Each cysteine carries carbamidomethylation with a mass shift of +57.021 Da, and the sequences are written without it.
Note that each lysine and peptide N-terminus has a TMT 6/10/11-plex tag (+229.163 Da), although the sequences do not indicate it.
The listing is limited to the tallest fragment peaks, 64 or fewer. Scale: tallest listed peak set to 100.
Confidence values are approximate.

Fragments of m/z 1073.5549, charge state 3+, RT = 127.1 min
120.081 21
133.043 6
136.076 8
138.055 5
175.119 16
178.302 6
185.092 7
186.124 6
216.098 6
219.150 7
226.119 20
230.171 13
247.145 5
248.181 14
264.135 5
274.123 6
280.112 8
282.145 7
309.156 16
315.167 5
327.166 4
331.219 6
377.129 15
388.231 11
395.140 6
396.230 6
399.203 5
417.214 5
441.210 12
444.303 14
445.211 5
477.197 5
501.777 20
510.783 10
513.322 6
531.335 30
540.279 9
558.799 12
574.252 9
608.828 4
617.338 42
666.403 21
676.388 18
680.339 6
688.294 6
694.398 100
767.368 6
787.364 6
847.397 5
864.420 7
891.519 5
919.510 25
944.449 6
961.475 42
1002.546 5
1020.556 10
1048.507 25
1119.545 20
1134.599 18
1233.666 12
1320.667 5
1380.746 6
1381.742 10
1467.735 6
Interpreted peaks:
y(1) +R: 175.119
y(3) +NV: 388.231
y(5) +YE: 680.339
y(6) +S: 767.368
y(7) +P: 864.420
y(8) +P: 961.475
y(9) +S: 1048.507
y(10) +A: 1119.545
b(1) +T: 331.219
b(2) +L: 444.303
b(3) +S: 531.335
b(4) +Y: 694.398
b(6) +PQ: 919.510
b(7) +T: 1020.556
b(8) +N: 1134.599
b(9) +V: 1233.666
b(10) +F: 1380.746
y(7)-NH3: 847.397
y(8)-NH3: 944.449
b(3)-H2O: 513.322
b(4)-H2O: 676.388
b(7)-H2O: 1002.546
a(4): 666.403
a(6): 891.519
internal SP: 185.092
internal TN: 216.098
internal VF-CO: 219.150
internal PQ: 226.119
internal VF: 247.145
internal SPP-H2O: 264.135
internal IC: 274.123
internal SPP: 282.145
internal PQT-H2O: 309.156
internal TNV: 315.167
internal PQT: 327.166
internal CFS-H2O: 377.129
internal CFS: 395.140
internal PQTN: 441.210
internal PPSY: 445.211
internal PSYE: 477.197
internal PQTNV: 540.279
internal PPSYE: 574.252
internal PPSYEN: 688.294
Imm-F: 120.081
Imm-C(cam): 133.043
Imm-Y: 136.076
tag ion: 230.171
b(10) isotope: 1381.742
Interpretation: TLSYPQTNVFVICFSIASPPSYENVR
Estimated probability: 99%
Modified residues: only the fixed ones; Monoisotopic mass: 3217.6321 Da; Precursor error: +3.4 ppm; Share of listed intensity explained: 80%; Protein match: Rho-related GTP-binding protein RhoG (Rhog, P84096); Protein positions: 69-94; Neutral mass: 3217.643 Da

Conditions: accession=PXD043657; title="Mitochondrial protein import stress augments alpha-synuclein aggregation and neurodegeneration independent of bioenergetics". The biological material was derived from Mus musculus. Peptides were generated by digestion with trypsin. Instrument: Orbitrap Fusion Lumos.